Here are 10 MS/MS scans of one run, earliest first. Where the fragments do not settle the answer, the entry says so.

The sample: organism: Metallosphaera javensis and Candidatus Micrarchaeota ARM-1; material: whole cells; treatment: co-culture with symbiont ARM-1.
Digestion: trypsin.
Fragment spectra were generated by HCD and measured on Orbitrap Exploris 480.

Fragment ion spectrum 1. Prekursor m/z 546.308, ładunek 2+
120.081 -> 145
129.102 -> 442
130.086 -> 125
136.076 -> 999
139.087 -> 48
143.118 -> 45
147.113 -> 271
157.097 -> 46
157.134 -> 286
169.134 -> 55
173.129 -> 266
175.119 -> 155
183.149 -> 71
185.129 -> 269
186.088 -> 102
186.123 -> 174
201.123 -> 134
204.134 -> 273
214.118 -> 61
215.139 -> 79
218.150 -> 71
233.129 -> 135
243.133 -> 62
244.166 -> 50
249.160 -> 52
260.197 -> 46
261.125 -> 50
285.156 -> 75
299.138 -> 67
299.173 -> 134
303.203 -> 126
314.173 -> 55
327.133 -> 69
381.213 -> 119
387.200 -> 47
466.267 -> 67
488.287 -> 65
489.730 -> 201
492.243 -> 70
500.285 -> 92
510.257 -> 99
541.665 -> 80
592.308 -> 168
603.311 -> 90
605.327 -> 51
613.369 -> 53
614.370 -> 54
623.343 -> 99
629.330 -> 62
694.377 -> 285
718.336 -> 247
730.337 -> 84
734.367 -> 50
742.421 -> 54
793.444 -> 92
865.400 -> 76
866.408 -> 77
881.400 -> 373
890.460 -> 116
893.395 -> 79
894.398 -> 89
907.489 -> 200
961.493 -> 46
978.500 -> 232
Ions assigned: -
Top candidate: not identified
Measured neutral mass: 1090.601 Da

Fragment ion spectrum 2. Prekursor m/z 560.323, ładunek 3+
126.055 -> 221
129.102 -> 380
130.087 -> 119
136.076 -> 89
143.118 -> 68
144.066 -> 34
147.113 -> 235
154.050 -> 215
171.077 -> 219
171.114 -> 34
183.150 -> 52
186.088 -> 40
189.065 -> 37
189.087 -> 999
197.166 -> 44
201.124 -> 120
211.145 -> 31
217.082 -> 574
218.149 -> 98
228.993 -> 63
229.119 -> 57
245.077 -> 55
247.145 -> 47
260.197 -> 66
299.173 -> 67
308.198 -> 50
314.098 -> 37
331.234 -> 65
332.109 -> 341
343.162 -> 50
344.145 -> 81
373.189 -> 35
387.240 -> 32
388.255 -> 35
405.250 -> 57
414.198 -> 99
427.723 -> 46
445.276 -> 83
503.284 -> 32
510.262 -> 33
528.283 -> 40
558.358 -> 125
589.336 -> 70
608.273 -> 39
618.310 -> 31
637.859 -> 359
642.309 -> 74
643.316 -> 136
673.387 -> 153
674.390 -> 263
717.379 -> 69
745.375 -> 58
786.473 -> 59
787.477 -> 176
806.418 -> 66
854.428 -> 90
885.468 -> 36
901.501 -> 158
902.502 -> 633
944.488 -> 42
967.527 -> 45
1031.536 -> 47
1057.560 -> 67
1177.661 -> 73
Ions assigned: -
Top candidate: no confident match
Measured neutral mass: 1677.947 Da

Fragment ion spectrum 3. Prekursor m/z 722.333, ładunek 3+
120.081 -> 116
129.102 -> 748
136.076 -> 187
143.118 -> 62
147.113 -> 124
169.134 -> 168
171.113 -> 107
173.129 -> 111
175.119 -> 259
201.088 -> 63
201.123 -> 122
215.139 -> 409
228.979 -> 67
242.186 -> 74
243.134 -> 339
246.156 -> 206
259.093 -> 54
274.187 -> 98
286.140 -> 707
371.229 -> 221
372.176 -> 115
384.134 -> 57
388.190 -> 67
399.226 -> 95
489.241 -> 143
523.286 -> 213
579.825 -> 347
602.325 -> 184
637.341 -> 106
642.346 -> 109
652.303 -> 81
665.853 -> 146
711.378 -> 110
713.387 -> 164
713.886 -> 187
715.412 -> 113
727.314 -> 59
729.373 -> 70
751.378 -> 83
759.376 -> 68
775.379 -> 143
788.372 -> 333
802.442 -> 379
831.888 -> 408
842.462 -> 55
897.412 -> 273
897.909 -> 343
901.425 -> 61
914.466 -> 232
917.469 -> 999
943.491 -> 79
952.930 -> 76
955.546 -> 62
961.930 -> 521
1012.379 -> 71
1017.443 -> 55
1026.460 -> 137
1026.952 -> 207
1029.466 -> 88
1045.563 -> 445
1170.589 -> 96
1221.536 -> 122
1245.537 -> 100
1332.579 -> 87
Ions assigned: -
Top candidate: unknown
Measured neutral mass: 2163.977 Da

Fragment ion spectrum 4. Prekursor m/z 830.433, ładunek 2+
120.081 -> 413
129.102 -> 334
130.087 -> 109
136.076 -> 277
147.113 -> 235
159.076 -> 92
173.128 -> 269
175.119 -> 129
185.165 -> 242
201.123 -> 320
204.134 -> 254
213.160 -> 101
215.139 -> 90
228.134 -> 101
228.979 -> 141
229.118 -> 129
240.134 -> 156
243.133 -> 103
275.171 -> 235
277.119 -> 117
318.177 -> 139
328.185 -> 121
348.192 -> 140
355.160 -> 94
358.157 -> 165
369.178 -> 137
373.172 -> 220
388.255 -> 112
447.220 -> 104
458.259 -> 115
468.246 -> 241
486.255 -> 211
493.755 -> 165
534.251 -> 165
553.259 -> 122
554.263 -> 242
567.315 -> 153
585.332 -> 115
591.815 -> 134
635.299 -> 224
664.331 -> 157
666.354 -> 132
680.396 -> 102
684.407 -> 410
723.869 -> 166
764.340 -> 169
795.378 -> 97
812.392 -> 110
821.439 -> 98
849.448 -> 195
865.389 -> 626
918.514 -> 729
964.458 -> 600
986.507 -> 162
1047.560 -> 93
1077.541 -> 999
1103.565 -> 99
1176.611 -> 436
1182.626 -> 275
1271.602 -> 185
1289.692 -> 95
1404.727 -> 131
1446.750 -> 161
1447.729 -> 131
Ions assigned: y1 +K at 147.113, y2 +G at 204.134, y3 +A at 275.171, y4 +I at 388.255, y9 at 849.448, y10 +H at 986.507, y10 2+ at 493.755, y12 +PV at 1182.626, y12 2+ at 591.815, b2 +SL at 201.123, b3 +F at 348.192, b12 at 1271.602, y1-H2O at 129.102, y1-NH3 at 130.087, y5-NH3 at 486.255, a2 at 173.128, Imm-F at 120.081
Top candidate: SLFEPVHGAAFDIAGK selected as M+1
Estimated probability: 99%
Explained intensity: 28%
Backbone bonds with an ion: 9 of 15
Measured neutral mass: 1658.851 Da (M+1 peak)
Residues the ladder does not order: S1-L2, P5-V6, G8-D12

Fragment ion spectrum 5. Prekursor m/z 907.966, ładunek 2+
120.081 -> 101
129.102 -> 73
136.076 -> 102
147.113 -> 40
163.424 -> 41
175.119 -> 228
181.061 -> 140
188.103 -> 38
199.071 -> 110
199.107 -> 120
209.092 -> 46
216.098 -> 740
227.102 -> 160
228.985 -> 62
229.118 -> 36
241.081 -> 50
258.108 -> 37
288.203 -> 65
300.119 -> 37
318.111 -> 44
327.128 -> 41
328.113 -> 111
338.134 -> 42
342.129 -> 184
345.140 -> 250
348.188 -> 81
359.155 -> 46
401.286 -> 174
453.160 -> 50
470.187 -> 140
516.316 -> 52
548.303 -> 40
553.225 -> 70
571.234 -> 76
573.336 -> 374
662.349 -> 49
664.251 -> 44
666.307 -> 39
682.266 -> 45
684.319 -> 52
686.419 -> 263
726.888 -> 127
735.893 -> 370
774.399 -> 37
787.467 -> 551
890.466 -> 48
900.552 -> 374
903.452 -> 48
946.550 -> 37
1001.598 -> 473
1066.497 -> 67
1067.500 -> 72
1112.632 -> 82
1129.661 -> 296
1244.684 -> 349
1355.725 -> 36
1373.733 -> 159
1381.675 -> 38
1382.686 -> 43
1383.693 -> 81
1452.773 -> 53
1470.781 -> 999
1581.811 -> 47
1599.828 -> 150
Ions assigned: -
Top candidate: no reliable match
Measured neutral mass: 1813.917 Da

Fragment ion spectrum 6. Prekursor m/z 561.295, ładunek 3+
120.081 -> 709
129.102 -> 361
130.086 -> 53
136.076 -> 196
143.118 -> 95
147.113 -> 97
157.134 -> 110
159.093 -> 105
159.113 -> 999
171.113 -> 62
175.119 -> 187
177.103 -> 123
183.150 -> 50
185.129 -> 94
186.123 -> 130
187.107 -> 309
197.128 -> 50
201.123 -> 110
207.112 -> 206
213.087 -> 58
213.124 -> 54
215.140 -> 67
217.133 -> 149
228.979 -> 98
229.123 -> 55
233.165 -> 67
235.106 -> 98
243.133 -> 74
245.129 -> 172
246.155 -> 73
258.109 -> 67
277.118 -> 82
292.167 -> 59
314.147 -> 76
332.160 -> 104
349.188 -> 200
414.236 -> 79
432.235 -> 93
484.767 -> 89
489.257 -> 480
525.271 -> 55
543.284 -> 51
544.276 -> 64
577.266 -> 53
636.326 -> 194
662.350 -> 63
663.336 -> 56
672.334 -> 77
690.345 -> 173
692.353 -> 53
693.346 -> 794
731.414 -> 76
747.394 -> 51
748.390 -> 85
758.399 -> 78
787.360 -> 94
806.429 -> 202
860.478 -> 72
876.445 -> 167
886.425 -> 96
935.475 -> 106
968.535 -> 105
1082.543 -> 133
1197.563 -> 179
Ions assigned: y1 +R at 175.119, y2 +A at 246.155, y3 +W at 432.235, y4 +G at 489.257, y4 2+ at 245.129, y5 +F at 636.326, y6 +G at 693.346, y7 +I at 806.429, y8 +E at 935.475, y9 +F at 1082.543, y10 +D at 1197.563, y11 2+ +K at 663.336, y13 2+ +LG at 748.390, LGKD internal at 414.236, Imm-F at 120.081, Imm-W at 159.093
Top candidate: NALGKDFEIGFGWAR selected as M+1
Estimated probability: 85%
Explained intensity: 39%
Backbone bonds with an ion: 12 of 14
Measured neutral mass: 1680.863 Da (M+1 peak)
Residues the ladder does not order: N1-A2, L3-G4

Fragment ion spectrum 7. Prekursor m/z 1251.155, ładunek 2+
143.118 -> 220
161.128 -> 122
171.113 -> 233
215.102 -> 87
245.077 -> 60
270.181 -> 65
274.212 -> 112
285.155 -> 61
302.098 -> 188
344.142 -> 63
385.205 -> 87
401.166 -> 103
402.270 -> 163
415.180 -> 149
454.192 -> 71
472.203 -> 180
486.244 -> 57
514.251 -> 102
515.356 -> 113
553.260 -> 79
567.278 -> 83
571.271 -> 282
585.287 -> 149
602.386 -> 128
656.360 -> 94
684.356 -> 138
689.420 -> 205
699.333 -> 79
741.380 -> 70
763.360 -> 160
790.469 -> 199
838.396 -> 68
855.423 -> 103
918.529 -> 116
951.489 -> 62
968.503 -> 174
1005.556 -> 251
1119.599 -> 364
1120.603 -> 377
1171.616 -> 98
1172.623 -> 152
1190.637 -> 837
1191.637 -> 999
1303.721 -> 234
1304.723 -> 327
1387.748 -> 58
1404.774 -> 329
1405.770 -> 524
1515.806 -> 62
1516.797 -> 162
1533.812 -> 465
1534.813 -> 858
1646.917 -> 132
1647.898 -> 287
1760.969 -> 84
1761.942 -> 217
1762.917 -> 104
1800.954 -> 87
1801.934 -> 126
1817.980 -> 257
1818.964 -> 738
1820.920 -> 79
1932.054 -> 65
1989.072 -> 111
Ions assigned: b2 +AV at 171.113, b3 +V at 270.181, b4 +D at 385.205, b5 +E at 514.251, b6 +G at 571.271, b7 +I at 684.356, b8 +G at 741.380, b9 +N at 855.423, b10 +I at 968.503, y11-H2O at 1171.616, b6-H2O at 553.260, b9-NH3 at 838.396, a2 at 143.118, a7 at 656.360, y11-H2O isotope at 1172.623
Top candidate: AVVDEGIGNIETIANSQNSSLQLK selected as M+1
Estimated probability: 85%
Explained intensity: 15%
Backbone bonds with an ion: 9 of 23
Measured neutral mass: 2500.295 Da (M+1 peak)
Residues the ladder does not order: A1-V2, E11-K24

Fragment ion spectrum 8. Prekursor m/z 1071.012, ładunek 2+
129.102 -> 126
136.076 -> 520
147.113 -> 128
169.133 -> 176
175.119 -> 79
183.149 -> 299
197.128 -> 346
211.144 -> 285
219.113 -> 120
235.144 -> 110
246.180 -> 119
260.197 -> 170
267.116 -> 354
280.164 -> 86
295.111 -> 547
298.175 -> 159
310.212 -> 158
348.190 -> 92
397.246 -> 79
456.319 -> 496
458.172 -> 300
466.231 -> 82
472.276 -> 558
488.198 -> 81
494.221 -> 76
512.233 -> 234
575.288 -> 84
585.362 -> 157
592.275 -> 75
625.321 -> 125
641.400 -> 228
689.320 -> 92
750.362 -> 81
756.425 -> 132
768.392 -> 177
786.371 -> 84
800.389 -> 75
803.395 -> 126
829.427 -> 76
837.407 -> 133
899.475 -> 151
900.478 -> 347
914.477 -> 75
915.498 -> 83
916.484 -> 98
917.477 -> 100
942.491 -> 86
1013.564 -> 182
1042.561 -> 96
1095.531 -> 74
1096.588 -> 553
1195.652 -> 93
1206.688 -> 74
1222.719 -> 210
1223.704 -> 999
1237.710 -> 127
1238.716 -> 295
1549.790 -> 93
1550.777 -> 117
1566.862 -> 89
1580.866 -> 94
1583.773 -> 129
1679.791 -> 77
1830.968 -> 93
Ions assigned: y1 +K at 147.113, y2 +I at 260.197, y4 +PD at 472.276, y5 +I at 585.362, y7 +ED at 829.427, y10 +PGI at 1096.588, y11 +V at 1195.652, y15 at 1583.773, b2 +YM at 295.111, b3 +Y at 458.172, y1-H2O at 129.102, a2 at 267.116, PGIED internal at 512.233, PGIEDI internal at 625.321, Imm-Y at 136.076
Top candidate: YMYVSGEDVPGIEDIPDIK selected as M+1
Estimated probability: 99%
Explained intensity: 35%
Backbone bonds with an ion: 10 of 18
Measured neutral mass: 2140.009 Da (M+1 peak)
Residues the ladder does not order: Y1-M2, S5-D8, P10-I12, E13-D14, P16-D17

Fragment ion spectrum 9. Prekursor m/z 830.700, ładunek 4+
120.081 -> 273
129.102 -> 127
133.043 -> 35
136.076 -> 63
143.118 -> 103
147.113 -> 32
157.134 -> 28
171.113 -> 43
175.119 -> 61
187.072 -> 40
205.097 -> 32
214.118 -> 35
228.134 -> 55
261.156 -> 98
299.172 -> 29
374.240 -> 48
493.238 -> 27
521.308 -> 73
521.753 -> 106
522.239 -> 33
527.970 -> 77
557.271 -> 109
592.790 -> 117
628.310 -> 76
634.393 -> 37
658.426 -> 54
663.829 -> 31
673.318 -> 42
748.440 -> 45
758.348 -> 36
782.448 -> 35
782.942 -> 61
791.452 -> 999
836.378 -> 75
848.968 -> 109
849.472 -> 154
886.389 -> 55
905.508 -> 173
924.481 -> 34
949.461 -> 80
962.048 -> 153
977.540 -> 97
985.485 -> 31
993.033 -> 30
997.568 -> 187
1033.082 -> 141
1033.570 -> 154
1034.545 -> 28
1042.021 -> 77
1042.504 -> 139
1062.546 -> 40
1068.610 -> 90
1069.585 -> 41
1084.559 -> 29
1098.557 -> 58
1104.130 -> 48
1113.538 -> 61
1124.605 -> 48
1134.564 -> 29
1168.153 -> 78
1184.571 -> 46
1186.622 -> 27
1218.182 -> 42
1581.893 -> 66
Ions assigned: y1 +R at 175.119, y5 at 658.426, y14 at 1581.893, y14 2+ at 791.452, y14 3+ at 527.970, y15 2+ +D at 848.968, y16 2+ +L at 905.508, y17 2+ +I at 962.048, y18 2+ +A at 997.568, y19 2+ +A at 1033.082, y20 2+ +A at 1068.610, y21 2+ +A at 1104.130, y23 2+ +GA at 1168.153, b2 +GI at 171.113, b3 +G at 228.134, b8 at 758.348, b10 +QV at 985.485, b11 +G at 1042.504, b12 +A at 1113.538, b13 +A at 1184.571, y14-H2O 2+ at 782.448, y14-NH3 2+ at 782.942, a2 at 143.118, GE internal at 187.072, AAA internal at 214.118, GLQ internal at 299.172, Imm-C(cam) at 133.043, y15 2+ isotope at 849.472
Top candidate: GIGEAC[+57.0215]GLQVGAAAAAILDPGQGK[+14.0157]DVLDEVIK[+14.0157]R
Estimated probability: 10%
Close rivals: GIGEAC[+57.0215]GLQVGAAAAAILDPGQGKD[+14.0157]VLDEVIK[+14.0157]R [5%]; GIGEAC[+57.0215]GLQVGAAAAAILDPGQGKDVLD[+14.0157]EVIK[+14.0157]R [5%]
The fragments leave the site open.
Measured neutral mass: 3318.771 Da

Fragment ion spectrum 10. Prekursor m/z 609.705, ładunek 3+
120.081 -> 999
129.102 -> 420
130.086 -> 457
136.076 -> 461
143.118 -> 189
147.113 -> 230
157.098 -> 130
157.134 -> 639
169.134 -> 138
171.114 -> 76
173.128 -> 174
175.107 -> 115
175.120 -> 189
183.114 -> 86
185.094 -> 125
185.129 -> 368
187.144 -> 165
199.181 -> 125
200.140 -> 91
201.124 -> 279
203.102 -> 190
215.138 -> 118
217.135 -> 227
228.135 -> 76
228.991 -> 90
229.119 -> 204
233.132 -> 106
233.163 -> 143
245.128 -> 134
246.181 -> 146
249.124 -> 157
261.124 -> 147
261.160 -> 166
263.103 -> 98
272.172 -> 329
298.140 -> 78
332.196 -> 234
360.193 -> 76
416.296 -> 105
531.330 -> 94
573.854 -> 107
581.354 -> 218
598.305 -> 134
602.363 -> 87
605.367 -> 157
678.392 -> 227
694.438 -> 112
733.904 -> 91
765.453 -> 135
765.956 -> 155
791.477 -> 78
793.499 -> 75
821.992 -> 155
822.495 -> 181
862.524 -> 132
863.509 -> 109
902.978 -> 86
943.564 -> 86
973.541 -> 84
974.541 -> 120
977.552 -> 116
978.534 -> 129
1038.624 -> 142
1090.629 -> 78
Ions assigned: y1 +K at 147.113, y2 +V at 246.181, y3 2+ +V at 173.128, y5 +PY at 605.367, y13 2+ at 765.453, y14 2+ +L at 821.992, b2 +AL at 185.129, y1-H2O at 129.102, y1-NH3 at 130.086, a2 at 157.134, VPY internal at 360.193, Imm-Y at 136.076, y13 2+ isotope at 765.956, y14 2+ isotope at 822.495
Top candidate: ALLDVLK[+14.0157]ELNVPYVVK
Estimated probability: 20%
Close rivals: ALLD[+14.0157]VLKELNVPYVVK [10%]; ALLDVLKE[+14.0157]LNVPYVVK [5%]
The fragments leave the site open.
Measured neutral mass: 1826.093 Da